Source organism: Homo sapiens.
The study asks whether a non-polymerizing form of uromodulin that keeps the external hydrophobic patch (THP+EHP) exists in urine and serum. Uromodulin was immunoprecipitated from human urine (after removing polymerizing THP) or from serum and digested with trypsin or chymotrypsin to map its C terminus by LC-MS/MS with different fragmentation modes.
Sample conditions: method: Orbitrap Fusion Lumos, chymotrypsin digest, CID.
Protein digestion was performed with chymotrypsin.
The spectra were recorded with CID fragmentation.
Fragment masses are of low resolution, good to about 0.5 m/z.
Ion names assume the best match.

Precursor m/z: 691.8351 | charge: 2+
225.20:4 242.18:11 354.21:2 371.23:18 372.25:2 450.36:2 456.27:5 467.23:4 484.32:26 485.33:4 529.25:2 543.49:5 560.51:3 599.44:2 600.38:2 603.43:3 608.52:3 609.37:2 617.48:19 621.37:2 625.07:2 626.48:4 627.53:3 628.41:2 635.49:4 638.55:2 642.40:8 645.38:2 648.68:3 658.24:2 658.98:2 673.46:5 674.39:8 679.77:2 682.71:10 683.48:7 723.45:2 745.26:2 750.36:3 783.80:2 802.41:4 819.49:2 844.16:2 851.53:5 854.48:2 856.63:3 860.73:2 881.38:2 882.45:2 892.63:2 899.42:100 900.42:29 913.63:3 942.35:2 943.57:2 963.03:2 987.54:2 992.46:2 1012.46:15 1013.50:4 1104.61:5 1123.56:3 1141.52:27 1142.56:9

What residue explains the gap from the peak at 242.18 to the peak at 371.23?
A gap of 129.05 fits glutamate (E), residue mass 129.04.

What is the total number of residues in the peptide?
The peptide is 12 residues long.

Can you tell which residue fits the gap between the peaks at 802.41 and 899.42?
The match is proline (P): gap 97.01, residue mass 97.05.

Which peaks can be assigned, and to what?
529.25 y4
745.26 y6 +SE
802.41 y7 +G
899.42 y8 +P
450.36 y8++
1012.46 y9 +L
1141.52 y10 +E
635.49 y11++ +Q
242.18 b2 +LQ
371.23 b3 +E
484.32 b4 +L
854.48 b8
1104.61 b10 +HI
617.48 b11++ +E
1123.56 y10-H2O
225.20 b2-NH3
354.21 b3-NH3
467.23 b4-NH3
621.37 b6-NH3
456.27 a4
682.71 parent-H2O++
372.25 b3 M+1
485.33 b4 M+1
900.42 y8 M+1
1013.50 y9 M+1
1142.56 y10 M+1

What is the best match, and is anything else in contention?
LQELPGSEHIEM
Chance of being right: 99%

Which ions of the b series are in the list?
b2, b3, b4, b8, b10 and b11.

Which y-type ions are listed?
y4, y6, y7, y8, y9, y10 and y11.

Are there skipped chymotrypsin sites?
1 left uncut: after L1.